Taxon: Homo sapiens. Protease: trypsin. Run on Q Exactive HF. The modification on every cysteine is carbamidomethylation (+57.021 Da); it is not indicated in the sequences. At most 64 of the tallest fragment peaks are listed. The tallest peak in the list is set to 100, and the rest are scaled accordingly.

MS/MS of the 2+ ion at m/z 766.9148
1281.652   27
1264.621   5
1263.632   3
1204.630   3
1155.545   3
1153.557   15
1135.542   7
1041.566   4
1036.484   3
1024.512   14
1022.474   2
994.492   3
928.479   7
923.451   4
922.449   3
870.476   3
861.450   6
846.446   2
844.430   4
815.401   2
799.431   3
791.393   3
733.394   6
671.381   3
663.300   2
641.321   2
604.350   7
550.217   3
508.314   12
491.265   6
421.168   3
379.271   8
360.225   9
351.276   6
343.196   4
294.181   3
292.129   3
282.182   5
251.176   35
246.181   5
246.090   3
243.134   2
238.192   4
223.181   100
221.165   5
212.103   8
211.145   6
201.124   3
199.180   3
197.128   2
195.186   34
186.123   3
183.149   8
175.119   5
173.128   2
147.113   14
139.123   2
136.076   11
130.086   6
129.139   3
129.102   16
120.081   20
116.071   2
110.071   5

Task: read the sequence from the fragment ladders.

The precursor ion at m/z 766.9148 carries charge 2+, so its neutral mass is 1531.815 Da.

y-ion series, C-terminus onward, starting at 19.018 (water plus a proton):
y1 147.113: +128.095 = K
y2 246.181: +99.068 = V
y3 360.225: +114.044 = N
y4 491.265: +131.040 = M
y5 604.350: +113.085 = L/I
y6 733.394: +129.044 = E
y7 861.450: +128.056 = Q
y8 1024.512: +163.062 = Y
Step from the last y ion to MH+: 508.31 = an unassigned stretch

Combined: <508.31>YQELMNVK. These steps give only the mass of each gap. Each L may be isoleucine.

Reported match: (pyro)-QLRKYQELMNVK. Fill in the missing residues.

(pyro)-QLRK weighs 508.312, for the gap of 508.31.
Whole peptide: calculated 1531.818 Da, measured 1531.815.

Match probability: 99%
Peaks accounted for: 147.11 -> y1+; 246.18 -> y2+; 360.23 -> y3+; 491.27 -> y4+; 604.35 -> y5+; 733.39 -> y6+; 861.45 -> y7+; 1024.51 -> y8+; 129.10 -> y1-H2O+; 130.09 -> y1-NH3+; 343.20 -> y3-NH3+; 844.43 -> y7-NH3+; 197.13 -> a2+; 136.08 -> immonium Y